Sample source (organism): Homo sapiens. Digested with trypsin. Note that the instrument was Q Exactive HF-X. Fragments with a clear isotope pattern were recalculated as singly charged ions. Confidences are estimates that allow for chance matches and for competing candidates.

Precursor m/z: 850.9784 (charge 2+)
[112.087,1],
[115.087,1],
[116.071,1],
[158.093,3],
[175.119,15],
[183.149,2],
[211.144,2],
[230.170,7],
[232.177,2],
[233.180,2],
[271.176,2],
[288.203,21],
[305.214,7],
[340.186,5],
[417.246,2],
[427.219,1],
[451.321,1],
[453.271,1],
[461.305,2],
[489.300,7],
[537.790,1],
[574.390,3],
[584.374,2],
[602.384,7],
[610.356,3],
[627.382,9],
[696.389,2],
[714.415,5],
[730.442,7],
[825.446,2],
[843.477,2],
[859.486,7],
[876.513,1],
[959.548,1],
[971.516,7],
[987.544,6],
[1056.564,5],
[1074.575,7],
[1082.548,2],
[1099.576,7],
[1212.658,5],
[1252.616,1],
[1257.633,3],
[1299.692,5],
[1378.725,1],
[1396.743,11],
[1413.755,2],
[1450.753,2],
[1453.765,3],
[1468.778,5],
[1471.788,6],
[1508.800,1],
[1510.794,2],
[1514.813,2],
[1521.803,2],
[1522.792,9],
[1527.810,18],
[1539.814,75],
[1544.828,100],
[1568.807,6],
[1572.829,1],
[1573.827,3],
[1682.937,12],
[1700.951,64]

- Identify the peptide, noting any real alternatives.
  - (tmtpro)-PSLQEQSPLELR	very strong

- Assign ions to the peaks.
  R-NH3 immonium = 112.087, y_1-NH3 = 158.093, y_1 = 175.119, y_2-NH3 = 271.176, y_2 = 288.203, whole tag = 305.214, internal PLE = 340.186, y_3 = 417.246, internal SPLE = 427.219, internal PLEL = 453.271, a_2 = 461.305, b_2 = 489.300, a_3 = 574.390, b_3-H2O = 584.374, b_3 = 602.384, y_5-NH3 = 610.356, y_5 = 627.382, y_6 = 714.415, b_4 = 730.442, y_7-NH3 = 825.446, b_5 = 859.486, a_6 = 959.548, y_8 = 971.516, b_6 = 987.544, b_7-H2O = 1056.564, b_7 = 1074.575, y_9-NH3 = 1082.548, y_9 = 1099.576, y_10 = 1212.658, y_11 = 1299.692, b_10 = 1413.755, precursor = 1700.951

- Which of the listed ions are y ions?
  y1, y2, y3, y5, y6, y8, y9, y10 and y11.